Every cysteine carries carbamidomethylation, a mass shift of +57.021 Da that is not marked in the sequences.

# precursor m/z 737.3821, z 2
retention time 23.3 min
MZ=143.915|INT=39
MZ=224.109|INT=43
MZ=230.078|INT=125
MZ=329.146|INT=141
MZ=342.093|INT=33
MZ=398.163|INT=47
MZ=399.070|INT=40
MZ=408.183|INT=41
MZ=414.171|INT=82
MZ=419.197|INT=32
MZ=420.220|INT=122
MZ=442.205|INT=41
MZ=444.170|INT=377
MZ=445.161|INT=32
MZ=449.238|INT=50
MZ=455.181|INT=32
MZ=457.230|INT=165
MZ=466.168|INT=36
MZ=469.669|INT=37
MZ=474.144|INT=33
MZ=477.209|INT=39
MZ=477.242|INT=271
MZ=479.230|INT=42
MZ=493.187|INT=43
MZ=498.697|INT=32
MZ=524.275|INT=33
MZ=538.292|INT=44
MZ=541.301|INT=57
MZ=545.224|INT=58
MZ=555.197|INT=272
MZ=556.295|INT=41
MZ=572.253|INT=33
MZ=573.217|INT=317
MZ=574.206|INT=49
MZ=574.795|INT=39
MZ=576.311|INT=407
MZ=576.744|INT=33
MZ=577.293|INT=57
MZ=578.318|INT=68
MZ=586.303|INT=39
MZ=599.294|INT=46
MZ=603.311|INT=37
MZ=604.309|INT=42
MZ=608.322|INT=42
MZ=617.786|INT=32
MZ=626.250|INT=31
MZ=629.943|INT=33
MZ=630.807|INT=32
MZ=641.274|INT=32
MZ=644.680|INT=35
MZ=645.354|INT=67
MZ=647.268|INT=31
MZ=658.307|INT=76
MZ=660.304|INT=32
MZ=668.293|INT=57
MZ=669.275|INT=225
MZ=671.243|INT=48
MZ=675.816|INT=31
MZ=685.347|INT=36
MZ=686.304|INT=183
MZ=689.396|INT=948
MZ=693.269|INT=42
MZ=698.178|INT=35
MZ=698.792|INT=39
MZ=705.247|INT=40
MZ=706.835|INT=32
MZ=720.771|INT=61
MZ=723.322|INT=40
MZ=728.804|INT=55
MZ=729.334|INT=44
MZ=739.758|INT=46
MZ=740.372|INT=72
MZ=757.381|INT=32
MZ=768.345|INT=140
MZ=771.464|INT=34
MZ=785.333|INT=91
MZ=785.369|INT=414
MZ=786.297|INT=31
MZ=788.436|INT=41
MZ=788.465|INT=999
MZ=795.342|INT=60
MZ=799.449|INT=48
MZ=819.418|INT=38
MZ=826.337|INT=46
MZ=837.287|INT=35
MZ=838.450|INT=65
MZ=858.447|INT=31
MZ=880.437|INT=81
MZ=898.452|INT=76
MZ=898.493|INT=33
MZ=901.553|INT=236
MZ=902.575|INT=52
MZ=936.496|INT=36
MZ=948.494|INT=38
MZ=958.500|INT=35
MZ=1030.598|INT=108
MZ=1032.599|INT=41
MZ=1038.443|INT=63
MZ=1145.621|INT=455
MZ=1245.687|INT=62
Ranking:
- NDVDEIVLVGGSTR [almost certain]
Precursor mass error: +1.7 ppm | Explained intensity: 63% | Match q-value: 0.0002 | Precursor neutral mass: 1472.750 Da
Ions assigned:
230.078 b2+
329.146 b3+
420.220 y4+
444.170 b4+
457.230 int(VDEI)
477.242 y5+
545.224 a5+
573.217 b5+
576.311 y6+
658.307 a6+
668.293 b6-H2O+
669.275 b6-NH3+
686.304 b6+
689.396 y7+
768.345 b7-NH3+
785.369 b7+
788.465 y8+
880.437 b8-H2O+
898.452 b8+
901.553 y9+
1030.598 y10+
1145.621 y11+

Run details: Protease for the digest: trypsin. Measurements were performed with timsTOF Pro as the instrument.